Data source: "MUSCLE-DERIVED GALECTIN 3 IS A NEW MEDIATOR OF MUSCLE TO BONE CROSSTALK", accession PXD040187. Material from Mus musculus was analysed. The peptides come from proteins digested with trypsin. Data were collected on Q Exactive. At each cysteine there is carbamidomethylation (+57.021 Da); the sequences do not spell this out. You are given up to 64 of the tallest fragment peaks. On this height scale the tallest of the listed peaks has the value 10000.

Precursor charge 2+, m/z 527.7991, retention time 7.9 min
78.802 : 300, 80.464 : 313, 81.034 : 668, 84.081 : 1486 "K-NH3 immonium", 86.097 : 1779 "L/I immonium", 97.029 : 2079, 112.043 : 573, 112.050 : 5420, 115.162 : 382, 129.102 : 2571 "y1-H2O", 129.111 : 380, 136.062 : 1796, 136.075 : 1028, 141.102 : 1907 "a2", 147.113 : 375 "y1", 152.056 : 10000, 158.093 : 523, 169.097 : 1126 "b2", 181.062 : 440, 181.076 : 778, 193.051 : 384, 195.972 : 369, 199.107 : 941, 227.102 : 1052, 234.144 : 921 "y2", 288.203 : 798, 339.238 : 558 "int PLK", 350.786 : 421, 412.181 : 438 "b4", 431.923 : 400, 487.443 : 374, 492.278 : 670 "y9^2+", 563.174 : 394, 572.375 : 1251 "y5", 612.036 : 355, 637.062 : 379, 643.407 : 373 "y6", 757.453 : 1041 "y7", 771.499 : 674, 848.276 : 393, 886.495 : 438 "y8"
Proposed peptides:
* APENAPLKSK 99%
PTMs: none; Theoretical neutral mass: 1053.5819 Da; Error: +1.7 ppm; Source protein: Cofilin-1 (Cfl1, P18760); Residues: 105-114; Cleavage: one end was not made by the enzyme; Order not shown by the fragments: P6-K8